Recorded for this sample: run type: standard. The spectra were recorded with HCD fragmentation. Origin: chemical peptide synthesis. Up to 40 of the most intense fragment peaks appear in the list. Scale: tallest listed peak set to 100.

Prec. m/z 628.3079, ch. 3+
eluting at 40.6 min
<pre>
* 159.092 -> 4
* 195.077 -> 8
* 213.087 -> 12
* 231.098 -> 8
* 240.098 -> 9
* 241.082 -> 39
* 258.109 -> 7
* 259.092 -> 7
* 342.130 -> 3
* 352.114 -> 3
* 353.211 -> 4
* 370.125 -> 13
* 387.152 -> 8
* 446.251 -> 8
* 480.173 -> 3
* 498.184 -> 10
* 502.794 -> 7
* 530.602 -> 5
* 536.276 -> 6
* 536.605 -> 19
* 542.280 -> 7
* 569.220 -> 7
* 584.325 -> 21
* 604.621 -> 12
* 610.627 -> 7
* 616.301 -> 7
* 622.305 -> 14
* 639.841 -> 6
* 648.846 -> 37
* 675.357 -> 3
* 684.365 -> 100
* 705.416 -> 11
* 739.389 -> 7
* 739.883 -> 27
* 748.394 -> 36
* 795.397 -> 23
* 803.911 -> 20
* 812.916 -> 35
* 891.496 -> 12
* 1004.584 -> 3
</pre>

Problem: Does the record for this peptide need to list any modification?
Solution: No modification to report.

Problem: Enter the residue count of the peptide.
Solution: The peptide is 15 residues long.

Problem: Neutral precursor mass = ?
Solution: 1881.902 Da, i.e. (m/z − 1.00728) × 3.

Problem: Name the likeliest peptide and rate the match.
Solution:
* EEEQAEYLWTEVTKK	0.99

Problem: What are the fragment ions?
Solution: 159.09 (immonium W), 231.10 (a2), 240.10 (internal EQ-H2O), 241.08 (b2-H2O), 258.11 (internal EQ), 259.09 (b2), 353.21 (y6(2+)), 370.13 (b3-H2O), 387.15 (internal EEQ), 446.25 (y7(2+)), 498.18 (b4-H2O), 502.79 (y8(2+)), 542.28 (y13(3+)), 569.22 (b5-H2O), 584.33 (y9(2+)), 622.31 (precursor-H2O(3+)), 639.84 (y10-H2O(2+)), 648.85 (y10(2+)), 675.36 (y11-H2O(2+)), 684.37 (y11(2+)), 705.42 (y6), 739.39 (y12-H2O(2+)), 739.88 (y12-NH3(2+)), 748.39 (y12(2+)), 803.91 (y13-H2O(2+)), 812.92 (y13(2+)), 891.50 (y7), 1004.58 (y8)